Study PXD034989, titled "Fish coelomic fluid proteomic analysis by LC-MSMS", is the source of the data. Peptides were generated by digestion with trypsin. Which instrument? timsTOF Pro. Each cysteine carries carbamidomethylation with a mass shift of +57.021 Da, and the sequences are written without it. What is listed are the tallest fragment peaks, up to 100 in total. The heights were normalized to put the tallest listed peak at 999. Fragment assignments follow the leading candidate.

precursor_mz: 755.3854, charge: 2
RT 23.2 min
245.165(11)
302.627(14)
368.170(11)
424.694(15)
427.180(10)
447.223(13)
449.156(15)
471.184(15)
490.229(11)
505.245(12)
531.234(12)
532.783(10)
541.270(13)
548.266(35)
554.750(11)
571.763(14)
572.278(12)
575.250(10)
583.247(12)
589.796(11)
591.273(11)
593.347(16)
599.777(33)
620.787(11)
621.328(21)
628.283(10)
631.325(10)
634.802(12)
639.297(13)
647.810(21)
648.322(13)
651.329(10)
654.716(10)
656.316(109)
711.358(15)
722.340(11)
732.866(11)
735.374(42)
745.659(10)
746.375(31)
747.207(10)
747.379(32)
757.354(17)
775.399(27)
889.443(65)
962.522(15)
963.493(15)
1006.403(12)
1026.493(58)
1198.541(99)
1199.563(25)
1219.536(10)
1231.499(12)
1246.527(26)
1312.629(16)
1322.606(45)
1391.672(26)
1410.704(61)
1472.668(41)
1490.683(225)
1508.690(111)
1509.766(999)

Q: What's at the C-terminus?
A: K = lysine.

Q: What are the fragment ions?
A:
  447.223 y4
  548.266 y5
  775.399 y7
  889.443 y8
  1026.493 y9
  1198.541 y11
  599.777 y11 2+
  656.316 y12 2+
  1410.704 y13
  621.328 b6
  735.374 b7
  962.522 b9
  531.234 y5-NH3
  505.245 y9-NH3 2+
  591.273 y11-NH3 2+
  647.810 y12-NH3 2+
  746.375 parent-H2O 2+
  1509.766 parent

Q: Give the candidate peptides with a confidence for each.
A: VVLGDHNLNTNEGK
Probability: 99%
Other contenders: none close

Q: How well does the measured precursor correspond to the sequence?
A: Taking 755.3864 as the calculated m/z, the error equals -1.4 ppm.